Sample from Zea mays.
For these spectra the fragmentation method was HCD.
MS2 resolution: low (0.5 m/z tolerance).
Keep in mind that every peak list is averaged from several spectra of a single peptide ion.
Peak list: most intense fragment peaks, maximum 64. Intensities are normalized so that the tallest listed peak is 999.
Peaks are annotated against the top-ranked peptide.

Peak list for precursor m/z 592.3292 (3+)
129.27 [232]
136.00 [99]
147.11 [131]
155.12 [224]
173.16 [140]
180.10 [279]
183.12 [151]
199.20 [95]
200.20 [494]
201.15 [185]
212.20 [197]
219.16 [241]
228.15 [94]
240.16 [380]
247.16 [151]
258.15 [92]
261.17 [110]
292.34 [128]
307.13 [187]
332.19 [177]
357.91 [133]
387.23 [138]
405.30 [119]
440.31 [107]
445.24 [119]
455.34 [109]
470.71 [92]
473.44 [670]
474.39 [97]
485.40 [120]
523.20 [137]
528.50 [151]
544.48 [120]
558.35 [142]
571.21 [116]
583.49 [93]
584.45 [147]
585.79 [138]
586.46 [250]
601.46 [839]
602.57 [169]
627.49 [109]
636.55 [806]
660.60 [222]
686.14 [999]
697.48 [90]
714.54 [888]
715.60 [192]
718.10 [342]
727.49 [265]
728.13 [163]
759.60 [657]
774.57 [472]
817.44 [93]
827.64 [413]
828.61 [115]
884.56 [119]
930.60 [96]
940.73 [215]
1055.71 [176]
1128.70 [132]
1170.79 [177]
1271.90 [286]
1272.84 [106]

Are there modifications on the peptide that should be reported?
Yes, oxidation on M4.

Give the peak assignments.
m/z 147.11: y1
m/z 473.44: y4
m/z 601.46: y5
m/z 714.54: y6
m/z 357.91: y6^2
m/z 827.64: y7
m/z 940.73: y8
m/z 1055.71: y9
m/z 528.50: y9^2
m/z 1170.79: y10
m/z 1271.90: y11
m/z 636.55: y11^2
m/z 686.14: y12^2
m/z 759.60: y13^2
m/z 258.15: b3
m/z 405.30: b4
m/z 583.49: y5-18
m/z 584.45: y5-17
m/z 697.48: y6-17
m/z 627.49: y11-18^2
m/z 240.16: b3-18
m/z 387.23: b4-18
m/z 817.44: b8-18
m/z 728.13: b14-18^2
m/z 474.39: y4 13C
m/z 602.57: y5 13C
m/z 715.60: y6 13C
m/z 828.61: y7 13C
m/z 1272.84: y11 13C

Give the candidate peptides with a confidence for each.
GSLM(ox)VTDDLLLQGLRK
Conf.: 99%

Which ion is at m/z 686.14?
m/z 686.14 represents y12^2, namely the last 12 residues (VTDDLLLQGLRK), charge 2+.

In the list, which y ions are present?
y1, y4, y5, y6, y7, y8, y9, y10, y11, y12 and y13.

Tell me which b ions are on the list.
b3 and b4.

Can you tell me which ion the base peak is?
At m/z 686.14 the ion is y12^2, which denotes the last 12 residues (VTDDLLLQGLRK), charge 2+.